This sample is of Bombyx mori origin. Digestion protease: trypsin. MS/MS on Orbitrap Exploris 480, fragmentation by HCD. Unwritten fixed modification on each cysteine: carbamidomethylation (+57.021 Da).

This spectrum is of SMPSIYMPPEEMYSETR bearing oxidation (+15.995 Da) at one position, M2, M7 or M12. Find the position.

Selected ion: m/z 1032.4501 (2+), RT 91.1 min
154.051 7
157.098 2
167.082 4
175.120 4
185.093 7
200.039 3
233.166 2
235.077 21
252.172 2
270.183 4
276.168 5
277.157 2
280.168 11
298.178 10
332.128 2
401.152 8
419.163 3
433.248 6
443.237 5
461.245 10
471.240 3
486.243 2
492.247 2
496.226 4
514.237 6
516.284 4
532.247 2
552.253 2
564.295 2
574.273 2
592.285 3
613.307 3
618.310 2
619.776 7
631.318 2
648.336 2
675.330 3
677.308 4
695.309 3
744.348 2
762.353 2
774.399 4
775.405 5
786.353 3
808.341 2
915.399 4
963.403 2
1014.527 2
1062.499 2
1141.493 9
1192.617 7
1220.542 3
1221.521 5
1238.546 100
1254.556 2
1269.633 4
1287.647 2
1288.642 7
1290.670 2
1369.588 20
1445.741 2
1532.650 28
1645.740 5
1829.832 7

The site is M2: SM[Oxidation]PSIYMPPEEMYSETR. The ions b2 at 235.077, y11 at 1369.588 and y12 at 1532.650 fit M2 and not M7. For b2 at 235.077, y10 at 1238.546 and y12 at 1532.650, M2 gives a match and placement on M12 gives none.

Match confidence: 99%
Peak labels: 175.12 [y1 +R]; 276.17 [y2 +T]; 492.25 [y4 +SE]; 786.35 [y6 +MY]; 915.40 [y7 +E]; 1141.49 [y9 +PE]; 1238.55 [y10 +P]; 619.78 [y10^2]; 1369.59 [y11 +M]; 1532.65 [y12 +Y]; 1645.74 [y13 +I]; 1829.83 [y15 +PS]; 235.08 [b2 +SM[Oxidation]]; 332.13 [b3 +P]; 419.16 [b4 +S]; 532.25 [b5 +I]; 695.31 [b6 +Y]; 1220.54 [y10-H2O]; 1221.52 [y10-NH3]; 401.15 [b4-H2O]; 514.24 [b5-H2O]; 631.32 [b6-CH4SO]; 677.31 [b6-H2O]; 762.35 [b7-CH4SO]; 808.34 [b7-H2O]; 157.10 [int. PS-CO]; 167.08 [int. PS-H2O]; 185.09 [int. PS]; 277.16 [int. IY]; 280.17 [int. PSI-H2O]; 298.18 [int. PSI]; 461.25 [int. PSIY]; 592.29 [int. PSIYM]